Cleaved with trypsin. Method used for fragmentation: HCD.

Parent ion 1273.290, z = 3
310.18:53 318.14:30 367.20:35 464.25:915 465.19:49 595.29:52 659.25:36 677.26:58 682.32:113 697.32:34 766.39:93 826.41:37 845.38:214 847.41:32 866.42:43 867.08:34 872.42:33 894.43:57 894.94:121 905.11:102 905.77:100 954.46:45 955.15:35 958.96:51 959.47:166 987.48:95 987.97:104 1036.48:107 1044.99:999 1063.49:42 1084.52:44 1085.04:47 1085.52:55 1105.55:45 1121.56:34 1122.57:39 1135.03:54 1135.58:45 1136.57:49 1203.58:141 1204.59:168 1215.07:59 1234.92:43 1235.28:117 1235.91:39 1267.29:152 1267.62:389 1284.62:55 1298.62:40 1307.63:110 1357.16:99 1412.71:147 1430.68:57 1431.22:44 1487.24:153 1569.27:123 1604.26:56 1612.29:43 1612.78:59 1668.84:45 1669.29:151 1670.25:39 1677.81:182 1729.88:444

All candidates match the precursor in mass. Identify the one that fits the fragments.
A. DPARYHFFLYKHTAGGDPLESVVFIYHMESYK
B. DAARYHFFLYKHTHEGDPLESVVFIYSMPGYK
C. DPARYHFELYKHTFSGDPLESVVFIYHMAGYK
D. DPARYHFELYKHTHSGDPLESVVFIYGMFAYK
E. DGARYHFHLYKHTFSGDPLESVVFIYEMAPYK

B
Per candidate, the matched b and y ions number 2 for A, 26 for B, 2 for C, 1 for D and 2 for E.

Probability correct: 99%
Fragment annotation: 310.18 y2 | 318.14 int(PGY) | 367.20 y3 | 464.25 y4 | 595.29 y5 | 682.32 y6 | 766.39 b12-H2O(2+) | 845.38 y7 | 894.43 b14(2+) | 894.94 b14(2+) isotope | 958.96 b15(2+) | 987.48 b16(2+) | 1036.48 b17-NH3(2+) | 1044.99 b17(2+) | 1084.52 y19(2+) | 1105.55 y9 | 1121.56 b9 | 1122.57 b9 isotope | 1135.03 y20(2+) | 1203.58 y21(2+) | 1204.59 y10 | 1267.29 precursor-H2O(3+) | 1267.62 y22(2+) | 1284.62 b10 | 1298.62 b22-H2O(2+) | 1307.63 b22(2+) | 1357.16 b23(2+) | 1412.71 b11 | 1430.68 b24(2+) | 1487.24 b25(2+) | 1612.29 b27(2+) | 1612.78 y27-NH3(2+) | 1669.29 b28-NH3(2+) | 1677.81 b28(2+) | 1729.88 y15